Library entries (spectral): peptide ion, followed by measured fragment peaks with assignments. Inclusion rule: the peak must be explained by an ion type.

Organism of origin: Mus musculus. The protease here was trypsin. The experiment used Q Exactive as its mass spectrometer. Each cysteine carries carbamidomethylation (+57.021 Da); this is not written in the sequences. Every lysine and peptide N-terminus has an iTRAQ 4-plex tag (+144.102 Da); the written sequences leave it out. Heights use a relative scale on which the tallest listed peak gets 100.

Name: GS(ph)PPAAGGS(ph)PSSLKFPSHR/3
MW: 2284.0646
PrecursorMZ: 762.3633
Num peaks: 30
110.072 34 immonium H
112.087 4 immonium R-NH3
120.081 11 immonium F
145.109 20 tag ion
158.093 11 y1-NH3
167.082 6 int. PS-H2O
169.097 10 int. PA
174.135 5 a1
175.119 72 y1
185.092 6 int. PS
195.113 4 int. PP
202.130 6 b1
266.150 12 int. PPA
271.152 100 b2-H3PO4
368.206 22 b3-H3PO4
369.128 4 b2
496.263 33 y4
536.295 16 b5-H3PO4
607.332 12 b6-H3PO4
643.329 27 y5
650.368 23 y10++
741.896 4 y13-H3PO4++
777.418 13 y14-H3PO4++
812.937 9 y15-H3PO4++
861.467 28 y16-H3PO4++
909.990 15 y17-H3PO4++
910.489 23 y17-H3PO4++ iso1
915.522 11 y6
1202.678 9 y9
1281.697 4 y10-H2O
How sure: 0.99

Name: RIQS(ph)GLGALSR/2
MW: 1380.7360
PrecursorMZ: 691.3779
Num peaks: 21
101.071 2 immonium Q
112.087 9 immonium R-NH3
145.109 2 tag ion
157.109 2 y1-H2O
158.092 8 y1-NH3
175.119 29 y1
245.124 7 y2-NH3
262.151 3 y2
301.211 2 b1
397.267 2 b2-NH3
419.753 10 b7-H3PO4++
455.273 3 b8-H3PO4++
503.294 5 y5
542.353 2 b3
611.375 3 b4-H3PO4
642.387 100 prec-H3PO4++
673.397 7 y7
742.421 6 y8-H3PO4
870.477 3 y9-H3PO4
909.539 9 b8-H3PO4
983.558 8 y10-H3PO4
How sure: 0.99

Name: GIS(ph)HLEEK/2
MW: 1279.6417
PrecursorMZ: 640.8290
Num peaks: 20
110.072 11 immonium H
145.109 18 tag ion
174.135 13 a1
202.130 25 b1
287.220 11 a2
291.214 43 y1
315.214 13 b2
384.236 28 b3-H3PO4
402.247 16 y2-H2O
420.257 30 y2
491.279 2 y7-H3PO4++
521.294 2 b4-H3PO4
591.839 100 prec-H3PO4++
644.374 7 y4-H2O
763.419 6 b6-H3PO4
781.430 2 y5-H2O
799.442 7 y5
868.464 15 y6-H3PO4
892.466 9 b7-H3PO4
981.547 5 y7-H3PO4
How sure: 0.95